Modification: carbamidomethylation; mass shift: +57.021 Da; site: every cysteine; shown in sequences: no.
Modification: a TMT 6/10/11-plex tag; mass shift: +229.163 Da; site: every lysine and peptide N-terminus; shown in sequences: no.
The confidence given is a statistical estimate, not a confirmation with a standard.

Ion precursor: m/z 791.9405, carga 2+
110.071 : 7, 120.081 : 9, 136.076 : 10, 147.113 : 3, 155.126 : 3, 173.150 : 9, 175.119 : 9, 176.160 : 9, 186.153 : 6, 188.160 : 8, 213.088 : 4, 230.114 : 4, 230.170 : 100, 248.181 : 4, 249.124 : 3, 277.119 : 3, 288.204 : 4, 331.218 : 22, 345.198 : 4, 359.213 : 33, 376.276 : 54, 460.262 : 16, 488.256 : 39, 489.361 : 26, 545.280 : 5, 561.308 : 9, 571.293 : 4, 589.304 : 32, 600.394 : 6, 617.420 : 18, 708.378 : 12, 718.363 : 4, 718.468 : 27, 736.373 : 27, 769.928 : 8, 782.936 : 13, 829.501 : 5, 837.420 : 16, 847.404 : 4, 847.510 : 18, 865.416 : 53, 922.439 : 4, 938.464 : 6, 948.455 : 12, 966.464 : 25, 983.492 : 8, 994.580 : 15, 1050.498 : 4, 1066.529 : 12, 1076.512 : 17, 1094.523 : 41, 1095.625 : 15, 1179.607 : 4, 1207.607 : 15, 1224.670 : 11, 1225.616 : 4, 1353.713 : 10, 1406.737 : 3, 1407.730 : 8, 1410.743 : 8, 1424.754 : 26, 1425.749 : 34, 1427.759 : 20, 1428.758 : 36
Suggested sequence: EETFETQIK
Assignment confidence: 99%
Runners-up: none
Modified residues: only the fixed ones
Formula: C65[13C]8H117N13[15N]2O23
Monoisotopic mass: 1581.8656 Da
Cleavages seen: 8 of 8
Measured neutral mass: 1581.866 Da
Order not fixed by the main ion series: none
Annotation: y1 (376.276); y2 (489.361); y3 (617.420); y4 (718.468); y5 (847.510); y6 (994.580); y7 (1095.625); y8 (1224.670); b1 (359.213); b2 (488.256); b3 (589.304); b4 (736.373); b5 (865.416); b6 (966.464); b7 (1094.523); b8 (1207.607); y3-NH3 (600.394); y5-H2O (829.501); b3-H2O (571.293); b4-H2O (718.363); b5-H2O (847.404); b6-H2O (948.455); b7-H2O (1076.512); a1 (331.218); a2 (460.262); a3 (561.308); a4 (708.378); a5 (837.420); a6 (938.464); a7 (1066.529); a8 (1179.607); parent-H2O^2 (782.936); int(TQ) (230.114); int(TF) (249.124); int(FE) (277.119); Imm-F (120.081); cleaved tag (230.170)

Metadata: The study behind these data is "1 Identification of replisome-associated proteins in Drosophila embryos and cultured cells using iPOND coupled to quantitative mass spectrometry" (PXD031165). The material is from Drosophila melanogaster. Experimental condition: extract: iPOND streptavidin pull-down of EdU-labelled nascent chromatin; multiplexed conditions: EdU pulse and thymidine chase replicates. Proteolytic enzyme: trypsin. The data were collected using HCD fragmentation.